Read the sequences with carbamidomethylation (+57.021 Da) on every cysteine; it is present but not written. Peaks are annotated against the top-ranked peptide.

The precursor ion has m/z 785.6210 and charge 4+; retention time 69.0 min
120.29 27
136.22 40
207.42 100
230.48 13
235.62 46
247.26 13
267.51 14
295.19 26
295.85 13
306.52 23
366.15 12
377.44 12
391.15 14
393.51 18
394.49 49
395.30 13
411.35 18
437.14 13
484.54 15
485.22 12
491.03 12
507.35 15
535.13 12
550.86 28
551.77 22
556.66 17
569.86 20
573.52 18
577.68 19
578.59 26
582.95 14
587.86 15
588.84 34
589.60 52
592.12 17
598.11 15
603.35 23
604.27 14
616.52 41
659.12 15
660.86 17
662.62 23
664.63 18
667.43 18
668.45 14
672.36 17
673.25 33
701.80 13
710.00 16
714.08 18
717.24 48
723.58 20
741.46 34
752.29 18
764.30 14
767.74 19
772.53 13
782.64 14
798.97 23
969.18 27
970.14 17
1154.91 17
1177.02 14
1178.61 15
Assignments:
484.54,y4+
741.46,y7+ +GSI
717.24,y13++
969.18,y26+++
306.52,b3+ +AYA
377.44,b4+ +A
578.59,b6+ +NS
616.52,b11++
673.25,b12++ +L
772.53,b14++ +AQ
207.42,a2+
120.29,imm(F)
136.22,imm(Y)
Proposed sequence: AYAANSHQEQMLAQYVESFTQGSIEAHK as its M+1 isotope
Confidence in the match: likely
Next best: AYAANSHQEQMLAQYVESFTQ(+0.98)GSIEAHK, long shot
A deamidated peptide is hard to tell from a heavier isotope of the unmodified one.

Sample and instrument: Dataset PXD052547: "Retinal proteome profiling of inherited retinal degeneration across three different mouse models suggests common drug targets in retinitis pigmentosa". The sample derives from Mus musculus. Sample conditions: material: retina; genotype: RhoP23H/WT heterozygous; health: retinitis pigmentosa model (autosomal dominant). Digestion was done with trypsin. Instrument used: Orbitrap Fusion Lumos. Fragmentation used: HCD. Fragments were measured at unit resolution, so match them within 0.5 m/z.